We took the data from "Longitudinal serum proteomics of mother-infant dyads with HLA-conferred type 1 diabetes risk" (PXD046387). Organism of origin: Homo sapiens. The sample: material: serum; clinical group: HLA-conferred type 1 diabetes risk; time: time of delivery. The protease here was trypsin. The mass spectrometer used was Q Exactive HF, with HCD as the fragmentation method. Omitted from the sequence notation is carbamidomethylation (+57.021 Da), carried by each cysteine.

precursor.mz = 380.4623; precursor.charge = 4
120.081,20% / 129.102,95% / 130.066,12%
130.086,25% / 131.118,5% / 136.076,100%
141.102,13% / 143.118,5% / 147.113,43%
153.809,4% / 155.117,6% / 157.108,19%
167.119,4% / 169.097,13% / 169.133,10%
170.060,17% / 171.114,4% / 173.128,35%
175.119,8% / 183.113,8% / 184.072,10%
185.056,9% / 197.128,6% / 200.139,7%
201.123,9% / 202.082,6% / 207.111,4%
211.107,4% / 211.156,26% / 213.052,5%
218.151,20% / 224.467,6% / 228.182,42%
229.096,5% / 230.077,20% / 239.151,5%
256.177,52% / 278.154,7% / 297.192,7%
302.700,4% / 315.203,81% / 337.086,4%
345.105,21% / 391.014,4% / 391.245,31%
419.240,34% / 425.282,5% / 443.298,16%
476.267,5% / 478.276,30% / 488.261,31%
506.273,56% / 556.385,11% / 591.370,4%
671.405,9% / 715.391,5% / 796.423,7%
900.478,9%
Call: RVYSLNDDLKPAK
Confidence: 0.99
Molecular formula: C67H111N19O21
Calculated mass: 1517.8202 Da
Error: -0.1 ppm
Intensity explained: 76%
Organism: Homo sapiens
Measured neutral mass: 1517.820 Da
Order taken from the database: R1-V2, N6-D7
Peak annotations: imm. Y = 136.08, y1-H2O = 129.10, y3 = 315.20, b4 = 506.27, b2 = 256.18, y1 = 147.11, a2 = 228.18, b3 = 419.24, b4-H2O = 488.26, a3 = 391.25, a4 = 478.28, y1-NH3 = 130.09, internal NDD = 345.11, internal ND = 230.08, y2 = 218.15, b2-NH3²⁺ = 120.08, y4 = 443.30, internal PA-CO = 141.10, internal PA = 169.10, y5 = 556.39, y8 = 900.48, y6 = 671.41, y2-NH3 = 201.12, y2-H2O = 200.14, y3-H2O = 297.19, internal ND-CO = 202.08, b2-NH3 = 239.15, b6-H2O = 715.39